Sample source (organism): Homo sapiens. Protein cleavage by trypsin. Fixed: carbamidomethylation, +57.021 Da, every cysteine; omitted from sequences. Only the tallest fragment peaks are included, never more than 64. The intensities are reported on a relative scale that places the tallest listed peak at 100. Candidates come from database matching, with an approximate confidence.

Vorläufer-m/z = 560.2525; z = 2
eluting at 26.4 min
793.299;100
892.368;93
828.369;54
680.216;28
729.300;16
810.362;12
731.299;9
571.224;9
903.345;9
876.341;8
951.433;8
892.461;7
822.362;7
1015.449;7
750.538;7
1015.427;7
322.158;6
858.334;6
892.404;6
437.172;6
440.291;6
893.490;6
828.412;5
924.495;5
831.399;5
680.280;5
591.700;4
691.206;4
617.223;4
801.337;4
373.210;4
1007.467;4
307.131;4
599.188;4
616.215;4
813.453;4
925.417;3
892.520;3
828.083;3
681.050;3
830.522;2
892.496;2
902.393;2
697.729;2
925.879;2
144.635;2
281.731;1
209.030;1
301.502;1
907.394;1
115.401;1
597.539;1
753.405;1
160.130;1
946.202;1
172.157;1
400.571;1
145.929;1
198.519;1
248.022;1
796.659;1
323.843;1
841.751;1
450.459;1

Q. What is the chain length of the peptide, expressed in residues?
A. Length: 8 residues.

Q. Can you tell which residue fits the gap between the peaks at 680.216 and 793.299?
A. For a gap of 113.083, the match is leucine or isoleucine (L/I), with residue mass 113.084.

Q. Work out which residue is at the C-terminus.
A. It is arginine (R).

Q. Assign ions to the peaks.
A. y2 = 322.158, b4 = 440.291, int(VLY[+79.9663]D) = 571.224, y4-CH4SO = 616.215, y4 = 680.216, y5-CH4SO = 729.300, y5 = 793.299, y6-CH4SO = 828.369, y6 = 892.368

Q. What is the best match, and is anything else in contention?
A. NIVLY[+79.9663]DM[+15.9949]R
Probability: 0.90

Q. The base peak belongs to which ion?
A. The peak at m/z 793.299 is the ion y5, which here means the last 5 residues (LYDMR), charge 1+.

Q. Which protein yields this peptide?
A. DDB1- and CUL4-associated factor 13 (DCAF13, Q9NV06), residues 220 to 227.

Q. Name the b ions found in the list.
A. b4.